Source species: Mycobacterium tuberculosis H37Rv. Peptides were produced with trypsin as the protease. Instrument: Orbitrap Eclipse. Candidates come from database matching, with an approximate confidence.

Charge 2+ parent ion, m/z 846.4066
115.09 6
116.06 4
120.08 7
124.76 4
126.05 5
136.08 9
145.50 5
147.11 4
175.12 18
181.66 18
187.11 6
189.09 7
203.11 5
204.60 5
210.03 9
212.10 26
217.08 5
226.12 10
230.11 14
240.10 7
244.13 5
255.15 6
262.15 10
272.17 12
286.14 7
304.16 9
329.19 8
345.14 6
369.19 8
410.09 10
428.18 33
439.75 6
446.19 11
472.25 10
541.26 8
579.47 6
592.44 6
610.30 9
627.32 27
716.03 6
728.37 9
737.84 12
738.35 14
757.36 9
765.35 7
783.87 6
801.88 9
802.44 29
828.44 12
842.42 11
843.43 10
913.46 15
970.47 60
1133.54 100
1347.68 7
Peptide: SEQTIYGANTPGGSGPR
Certainty: 0.99
Precursor mass error: +4.5 ppm | Share of listed intensity explained: 59% | Source protein: 3-methyl-2-oxobutanoate hydroxymethyltransferase (panB, P9WIL7) | Protein positions: 2-18 | Species: Mycobacterium tuberculosis
Peak labels:
136.08	imm(Y)
175.12	y1
189.09	a2
212.10	internal-PGG
217.08	b2
230.11	internal-QT
255.15	y2-NH3
272.17	y2
329.19	y3
345.14	b3
428.18	b4-H2O
446.19	b4
541.26	b5-H2O
610.30	y7-NH3
627.32	y7
728.37	y8
842.42	y9
913.46	y10
970.47	y11
1133.54	y12
1347.68	y14